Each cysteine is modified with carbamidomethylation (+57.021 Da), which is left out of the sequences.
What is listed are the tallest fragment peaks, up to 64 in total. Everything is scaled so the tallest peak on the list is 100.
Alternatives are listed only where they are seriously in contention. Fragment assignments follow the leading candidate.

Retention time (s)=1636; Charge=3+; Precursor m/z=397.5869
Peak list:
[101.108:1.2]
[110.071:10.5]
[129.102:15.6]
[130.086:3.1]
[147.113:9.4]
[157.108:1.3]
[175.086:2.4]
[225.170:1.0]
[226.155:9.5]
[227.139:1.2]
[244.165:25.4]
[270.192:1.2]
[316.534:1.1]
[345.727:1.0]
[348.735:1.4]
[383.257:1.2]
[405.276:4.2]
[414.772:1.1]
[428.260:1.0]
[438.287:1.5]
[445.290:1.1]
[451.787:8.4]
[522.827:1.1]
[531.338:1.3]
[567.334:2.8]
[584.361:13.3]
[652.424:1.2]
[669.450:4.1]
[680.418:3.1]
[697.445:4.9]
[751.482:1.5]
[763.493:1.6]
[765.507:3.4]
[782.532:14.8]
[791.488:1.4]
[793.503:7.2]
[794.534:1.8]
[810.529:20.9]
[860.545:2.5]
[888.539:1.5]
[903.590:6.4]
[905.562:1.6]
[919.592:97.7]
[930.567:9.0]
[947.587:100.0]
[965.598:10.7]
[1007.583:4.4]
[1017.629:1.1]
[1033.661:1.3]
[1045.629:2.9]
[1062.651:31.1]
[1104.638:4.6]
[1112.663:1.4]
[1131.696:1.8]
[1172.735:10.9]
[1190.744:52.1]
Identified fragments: y1 +K 147.113, y2 +P 244.165, y6 763.493, b2 +RI 270.192, b4 +TG 428.260, b5 +R 584.361, b6 +L 697.445, b7 +I 810.529, b8 +H 947.587, b9++ +P 522.827, y1-H2O 129.102, y1-NH3 130.086, y2-H2O 226.155, y2-NH3 227.139, b5-NH3 567.334, b6-NH3 680.418, b7-NH3 793.503, b8-NH3 930.567, a6 669.450, a7 782.532, a8 919.592, precursor 1190.744, imm(K) 101.108, imm(H) 110.071
Rank 1: RITGRLIHPK
Reliability: firm
Formula: C53H95N19O12 | Calculated mass: 1189.7408 Da | Explained intensity: 78% | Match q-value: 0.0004 | Protein: Adenylate kinase 2, mitochondrial (AK2, P54819) | Residues: 138-147 | Taxon: Homo sapiens | Residues whose order the peaks leave open: R1-I2, T3-G4

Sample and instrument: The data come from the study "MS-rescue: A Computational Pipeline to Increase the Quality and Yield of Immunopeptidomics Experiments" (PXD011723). The sample is from Homo sapiens. The spectra come from peptides that were not subjected to protease digestion. The measurements were made on Orbitrap Fusion Lumos.